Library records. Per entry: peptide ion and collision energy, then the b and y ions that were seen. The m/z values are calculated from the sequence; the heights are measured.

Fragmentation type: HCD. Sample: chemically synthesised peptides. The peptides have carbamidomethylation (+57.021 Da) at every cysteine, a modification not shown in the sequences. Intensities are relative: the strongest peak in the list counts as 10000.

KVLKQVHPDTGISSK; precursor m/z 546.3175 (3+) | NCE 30
1168.596 = 306 <y11>
1040.537 = 510 <y10>
941.469 = 1122 <y9>
833.536 = 2960 <b7>
804.410 = 8774 <y8>
754.925 = 6223 <y14²⁺>
745.920 = 612 <b14²⁺>
707.357 = 1224 <y7>
705.391 = 10000 <y13²⁺>
702.404 = 817 <b13²⁺>
658.888 = 1020 <b12²⁺>
648.849 = 3062 <y12²⁺>
602.346 = 817 <b11²⁺>
592.330 = 1938 <y6>
584.801 = 1224 <y11²⁺>
573.835 = 306 <b10²⁺>
523.311 = 510 <b9²⁺>
491.282 = 306 <y5>
471.238 = 1020 <y9²⁺>
465.798 = 204 <b8²⁺>
417.271 = 5306 <b7²⁺>
402.709 = 7349 <y8²⁺>
341.255 = 408 <b3>
321.177 = 1429 <y3>
234.145 = 1224 <y2>
228.171 = 919 <b2>
147.113 = 1633 <y1>

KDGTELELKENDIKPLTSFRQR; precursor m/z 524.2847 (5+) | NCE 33
886.452 = 300 <b8>
866.479 = 200 <y14²⁺>
802.431 = 600 <y13²⁺>
794.427 = 300 <y6>
773.368 = 400 <b7>
743.375 = 100 <b13²⁺>
739.406 = 200 <y18³⁺>
737.910 = 400 <y12²⁺>
696.392 = 200 <y17³⁺>
686.833 = 900 <b12²⁺>
680.888 = 200 <y11²⁺>
658.697 = 300 <y16³⁺>
644.325 = 300 <b6>
629.320 = 200 <b11²⁺>
615.683 = 500 <y15³⁺>
577.988 = 1000 <y14³⁺>
566.833 = 1100 <y9²⁺>
535.290 = 200 <y13³⁺>
531.241 = 500 <b5>
502.785 = 10000 <y8²⁺>
492.276 = 100 <y12³⁺>
454.259 = 500 <y7²⁺>
415.919 = 300 <y10³⁺>
397.717 = 300 <y6²⁺>
378.224 = 300 <y9³⁺>
335.526 = 800 <y8³⁺>
244.129 = 200 <b2>
175.119 = 300 <y1>

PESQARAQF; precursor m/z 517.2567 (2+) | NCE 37
868.427 = 617 <b8>
740.369 = 494 <b7>
720.379 = 10000 <y6>
669.331 = 494 <b6>
592.320 = 5557 <y5>
521.283 = 1357 <y4>
442.193 = 247 <b4>
434.717 = 123 <b8²⁺>
370.688 = 123 <b7²⁺>
365.182 = 247 <y3>
314.135 = 1111 <b3>
294.145 = 370 <y2>
227.103 = 2593 <b2>
166.086 = 3579 <y1>

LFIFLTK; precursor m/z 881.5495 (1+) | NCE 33
735.444 = 600 <b6>
634.396 = 900 <b5>
621.397 = 1500 <y5>
521.312 = 2800 <b4>
508.313 = 4500 <y4>
374.244 = 7300 <b3>
361.245 = 2700 <y3>
261.160 = 10000 <b2>
248.160 = 2200 <y2>
147.113 = 900 <y1>

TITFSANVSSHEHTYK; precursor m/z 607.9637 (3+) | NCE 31
1359.629 = 1500 <y12>
1274.601 = 200 <b12>
1272.597 = 700 <y11>
1201.560 = 1500 <y10>
1087.517 = 1200 <y9>
988.448 = 5400 <y8>
901.416 = 1500 <y7>
860.918 = 100 <y15²⁺>
814.384 = 1100 <y6>
804.376 = 10000 <y14²⁺>
753.852 = 3201 <y13²⁺>
680.318 = 5801 <y12²⁺>
677.325 = 1200 <y5>
637.804 = 200 <b12²⁺>
636.802 = 1600 <y11²⁺>
601.283 = 1100 <y10²⁺>
548.283 = 1500 <y4>
544.262 = 200 <y9²⁺>
494.728 = 400 <y8²⁺>
411.224 = 1200 <y3>
407.696 = 100 <y6²⁺>
316.187 = 1100 <b3>
310.176 = 1500 <y2>
215.139 = 5698 <b2>
147.113 = 1000 <y1>

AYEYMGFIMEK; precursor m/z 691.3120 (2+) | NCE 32
1147.516 = 4399 <y9>
1018.474 = 5898 <y8>
855.410 = 5400 <y7>
724.370 = 6699 <y6>
667.348 = 1200 <y5>
527.214 = 300 <b4>
520.280 = 2300 <y4>
407.196 = 5601 <y3>
364.150 = 3899 <b3>
276.155 = 1899 <y2>
235.108 = 10000 <b2>
147.113 = 2200 <y1>

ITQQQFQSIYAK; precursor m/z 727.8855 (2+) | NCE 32
1341.680 = 864 <y11>
1240.632 = 1357 <y10>
1112.573 = 5801 <y9>
984.515 = 7656 <y8>
856.456 = 9136 <y7>
709.388 = 5430 <y6>
671.344 = 494 <y11²⁺>
620.820 = 494 <y10²⁺>
599.315 = 494 <b5>
581.329 = 6665 <y5>
556.790 = 370 <y9²⁺>
494.297 = 2346 <y4>
471.256 = 988 <b4>
381.213 = 10000 <y3>
343.198 = 864 <b3>
218.150 = 4814 <y2>
215.139 = 3704 <b2>
147.113 = 4939 <y1>